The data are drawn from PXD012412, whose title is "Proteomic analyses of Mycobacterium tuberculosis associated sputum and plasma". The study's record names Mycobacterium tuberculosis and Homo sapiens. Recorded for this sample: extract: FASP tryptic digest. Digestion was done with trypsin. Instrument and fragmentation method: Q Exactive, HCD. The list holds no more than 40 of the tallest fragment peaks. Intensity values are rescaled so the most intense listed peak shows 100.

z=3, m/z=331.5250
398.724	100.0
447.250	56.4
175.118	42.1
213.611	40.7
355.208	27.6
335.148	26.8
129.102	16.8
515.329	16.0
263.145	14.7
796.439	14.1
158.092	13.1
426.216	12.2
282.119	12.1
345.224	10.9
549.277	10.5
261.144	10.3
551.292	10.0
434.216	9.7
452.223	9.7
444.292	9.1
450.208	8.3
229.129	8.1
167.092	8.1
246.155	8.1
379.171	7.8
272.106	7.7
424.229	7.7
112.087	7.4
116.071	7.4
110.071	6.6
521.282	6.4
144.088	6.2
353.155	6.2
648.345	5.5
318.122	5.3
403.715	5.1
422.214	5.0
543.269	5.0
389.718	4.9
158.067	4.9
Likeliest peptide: VPSH(cam)AVVAR
Chance of being right: 90%
Modified residues: carbamidomethylation on H4
Calculated mass: 991.5563 Da
Share of listed intensity explained: 66%
Backbone bonds with an ion: 8 of 8
What each peak is:
mz,ion
110.071,imm(H)
112.087,imm(R-NH3)
158.092,y1-NH3
175.118,y1
229.129,y2-NH3
246.155,y2
282.119,internal-SH(cam)
345.224,y3
353.155,internal-SH(cam)A
355.208,y6++
379.171,internal-PSH(cam)
389.718,y7-H2O++
398.724,y7++
444.292,y4
447.250,y8++
450.208,internal-PSH(cam)A
452.223,internal-SH(cam)AV
515.329,y5
521.282,a5
549.277,b5
648.345,b6
796.439,y7